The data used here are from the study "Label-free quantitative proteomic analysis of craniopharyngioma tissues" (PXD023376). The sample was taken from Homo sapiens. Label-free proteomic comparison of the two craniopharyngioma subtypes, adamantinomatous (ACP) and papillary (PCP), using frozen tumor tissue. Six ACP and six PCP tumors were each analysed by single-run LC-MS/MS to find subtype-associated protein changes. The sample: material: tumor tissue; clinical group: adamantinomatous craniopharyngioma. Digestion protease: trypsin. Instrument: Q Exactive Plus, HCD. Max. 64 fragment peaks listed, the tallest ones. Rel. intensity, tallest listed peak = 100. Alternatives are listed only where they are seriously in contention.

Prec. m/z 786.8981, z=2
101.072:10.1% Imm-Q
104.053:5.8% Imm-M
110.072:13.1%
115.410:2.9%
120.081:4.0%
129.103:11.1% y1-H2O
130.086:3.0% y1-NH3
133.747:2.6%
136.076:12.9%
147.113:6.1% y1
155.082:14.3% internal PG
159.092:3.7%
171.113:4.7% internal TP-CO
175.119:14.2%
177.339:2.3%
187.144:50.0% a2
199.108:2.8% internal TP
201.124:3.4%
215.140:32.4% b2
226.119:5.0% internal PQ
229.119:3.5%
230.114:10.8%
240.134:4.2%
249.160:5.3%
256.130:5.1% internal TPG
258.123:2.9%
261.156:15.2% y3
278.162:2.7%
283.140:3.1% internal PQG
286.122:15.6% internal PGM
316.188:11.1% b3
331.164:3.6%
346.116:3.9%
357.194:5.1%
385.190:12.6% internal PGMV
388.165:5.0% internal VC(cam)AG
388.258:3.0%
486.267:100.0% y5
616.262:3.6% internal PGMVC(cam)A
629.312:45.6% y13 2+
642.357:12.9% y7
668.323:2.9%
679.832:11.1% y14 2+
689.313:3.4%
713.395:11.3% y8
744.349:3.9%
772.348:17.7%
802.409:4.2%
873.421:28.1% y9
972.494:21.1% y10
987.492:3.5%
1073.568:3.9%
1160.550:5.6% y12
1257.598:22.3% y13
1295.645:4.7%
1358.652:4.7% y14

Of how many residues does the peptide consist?
Residue count: 16.

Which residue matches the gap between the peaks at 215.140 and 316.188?
Delta = 101.048; match: threonine (T) (residue mass 101.048).

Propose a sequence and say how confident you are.
TITPGMVC(cam)AGVPQGGK, 0.99

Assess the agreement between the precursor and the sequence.
The computed m/z is 786.8973; the error is therefore +1.1 ppm.

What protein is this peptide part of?
Kallikrein-14 (KLK14, Q9P0G3), residues 198 to 213.